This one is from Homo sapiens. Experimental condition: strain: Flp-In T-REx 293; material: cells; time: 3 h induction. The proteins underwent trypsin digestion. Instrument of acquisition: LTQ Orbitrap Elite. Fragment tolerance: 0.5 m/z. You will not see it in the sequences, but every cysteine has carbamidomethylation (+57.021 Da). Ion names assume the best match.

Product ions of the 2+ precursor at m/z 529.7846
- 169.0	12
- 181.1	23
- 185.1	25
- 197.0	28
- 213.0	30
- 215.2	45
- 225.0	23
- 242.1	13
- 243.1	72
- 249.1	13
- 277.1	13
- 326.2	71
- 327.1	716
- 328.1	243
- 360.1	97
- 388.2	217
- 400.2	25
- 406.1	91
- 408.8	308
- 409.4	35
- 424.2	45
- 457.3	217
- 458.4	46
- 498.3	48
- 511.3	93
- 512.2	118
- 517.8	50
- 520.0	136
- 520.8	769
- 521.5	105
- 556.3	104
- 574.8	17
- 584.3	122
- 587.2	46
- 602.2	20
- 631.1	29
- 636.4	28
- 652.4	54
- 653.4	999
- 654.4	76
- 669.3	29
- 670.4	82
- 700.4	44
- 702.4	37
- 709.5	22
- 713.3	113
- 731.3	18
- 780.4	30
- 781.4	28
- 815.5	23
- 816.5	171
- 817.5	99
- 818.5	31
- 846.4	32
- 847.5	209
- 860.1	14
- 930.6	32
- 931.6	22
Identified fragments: {"181.1": "y1", "457.3": "y3", "556.3": "y4", "653.4": "y5", "327.1": "y5(2+)", "816.5": "y6", "408.8": "y6(2+)", "243.1": "b2", "406.1": "b3", "731.3": "b6", "636.4": "y5-NH3", "225.0": "b2-H2O", "388.2": "b3-H2O", "584.3": "b5-H2O", "713.3": "b6-H2O", "215.2": "a2", "520.8": "parent-H2O(2+)", "458.4": "y3 iso1", "654.4": "y5 iso1", "817.5": "y6 iso1"}
Rank 1: ELYPVEFR(+6) - 0.99
Modifications: a heavy SILAC label on R8; Theoretical neutral mass: 1057.5540 Da; Mass error: +0.6 ppm; Intensity explained: 68%; Bond coverage: 6 of 7; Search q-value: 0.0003; Organism: Homo sapiens; Neutral mass: 1057.555 Da; Residues whose order the peaks leave open: E1-L2